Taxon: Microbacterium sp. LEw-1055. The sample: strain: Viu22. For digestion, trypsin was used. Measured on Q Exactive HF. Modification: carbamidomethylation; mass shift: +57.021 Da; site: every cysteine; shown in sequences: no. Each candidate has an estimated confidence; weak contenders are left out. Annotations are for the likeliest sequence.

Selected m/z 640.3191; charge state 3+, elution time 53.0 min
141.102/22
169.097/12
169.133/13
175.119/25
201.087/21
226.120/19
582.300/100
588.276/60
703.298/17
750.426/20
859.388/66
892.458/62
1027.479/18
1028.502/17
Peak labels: 141.102 int(PA-28); 169.097 int(PA); 175.119 y1; 226.120 b4-17(2+); 582.300 b6; 588.276 y4; 703.298 y5; 859.388 y7; 892.458 b9; 1027.479 y9
Shortlist: {"VRPDGGPVNPAGVDYYSR": "highly likely, 90%"}
Modified residues: none; Elemental formula: C84H127N25O27; Monoisotopic mass: 1917.9333 Da; Matched intensity: 85%; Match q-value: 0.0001; Neutral mass: 1917.935 Da